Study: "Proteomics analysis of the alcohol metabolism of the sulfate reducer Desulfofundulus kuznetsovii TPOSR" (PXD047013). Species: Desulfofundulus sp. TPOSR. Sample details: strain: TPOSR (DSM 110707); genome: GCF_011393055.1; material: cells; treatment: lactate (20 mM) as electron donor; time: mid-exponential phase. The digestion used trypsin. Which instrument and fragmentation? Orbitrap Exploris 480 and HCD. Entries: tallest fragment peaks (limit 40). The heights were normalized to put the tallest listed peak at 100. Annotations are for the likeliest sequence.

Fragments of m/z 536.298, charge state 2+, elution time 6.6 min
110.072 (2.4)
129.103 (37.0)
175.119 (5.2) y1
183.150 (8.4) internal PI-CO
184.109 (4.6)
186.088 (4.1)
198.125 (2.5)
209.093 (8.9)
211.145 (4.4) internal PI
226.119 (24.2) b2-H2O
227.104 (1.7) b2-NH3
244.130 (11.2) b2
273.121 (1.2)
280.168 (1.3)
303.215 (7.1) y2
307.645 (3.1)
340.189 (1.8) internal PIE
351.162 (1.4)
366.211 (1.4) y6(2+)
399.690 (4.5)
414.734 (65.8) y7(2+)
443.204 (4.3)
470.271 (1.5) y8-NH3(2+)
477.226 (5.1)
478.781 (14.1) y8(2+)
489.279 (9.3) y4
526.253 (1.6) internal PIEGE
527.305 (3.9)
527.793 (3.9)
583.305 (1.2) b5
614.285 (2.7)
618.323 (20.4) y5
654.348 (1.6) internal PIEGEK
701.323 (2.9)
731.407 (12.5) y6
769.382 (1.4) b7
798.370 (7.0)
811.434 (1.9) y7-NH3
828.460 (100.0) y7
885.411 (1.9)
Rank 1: DKPIEGEKR [0.99]
Modified residues: none
Molecular formula: C45H78N14O16
Calculated mass: 1070.5720 Da
Intensity explained: 74%
Bonds covered: 7 of 8
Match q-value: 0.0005
Measured neutral mass: 1070.581 Da
Order not shown by the fragments: G6-E7